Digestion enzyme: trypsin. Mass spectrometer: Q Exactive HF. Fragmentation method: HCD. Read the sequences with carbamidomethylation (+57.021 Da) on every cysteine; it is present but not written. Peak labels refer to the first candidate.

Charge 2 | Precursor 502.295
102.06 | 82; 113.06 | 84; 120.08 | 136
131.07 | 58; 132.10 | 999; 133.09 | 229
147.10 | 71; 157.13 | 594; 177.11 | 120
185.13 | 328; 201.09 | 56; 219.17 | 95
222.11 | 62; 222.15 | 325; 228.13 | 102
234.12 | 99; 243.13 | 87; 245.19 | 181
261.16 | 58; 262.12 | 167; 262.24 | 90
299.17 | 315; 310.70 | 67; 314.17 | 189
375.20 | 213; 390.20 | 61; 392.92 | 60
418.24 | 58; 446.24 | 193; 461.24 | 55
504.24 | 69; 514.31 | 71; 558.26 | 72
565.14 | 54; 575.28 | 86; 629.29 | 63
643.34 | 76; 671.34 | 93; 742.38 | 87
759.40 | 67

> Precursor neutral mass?
Neutral mass = 2 × (m/z − 1.00728) = 1002.575 Da.

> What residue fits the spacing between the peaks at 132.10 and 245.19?
The gap equals 113.09 and corresponds to leucine or isoleucine (L/I), which has a residue mass of 113.08.

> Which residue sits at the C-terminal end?
The residue is leucine or isoleucine (L/I).

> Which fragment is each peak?
102.06	E immonium
120.08	F immonium
132.10	y1
157.13	a2
185.13	b2
201.09	int(EA)
228.13	int(LN)
234.12	int(NF-28)
243.13	int(LE)
245.19	y2
261.16	int(FL)
262.12	int(NF)
299.17	b3
314.17	int(LEA)
375.20	int(LNF)
390.20	int(FLE)
418.24	a4
446.24	b4
461.24	int(FLEA)
504.24	int(NFLE)
671.34	b6-17
742.38	b7-17
759.40	b7

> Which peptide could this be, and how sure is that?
{"ALNFLEALI": "highly likely"}

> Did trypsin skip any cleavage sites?
It has none.

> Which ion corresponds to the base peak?
The signal at m/z 132.10 is annotated y1: the last residue (I), charge 1+.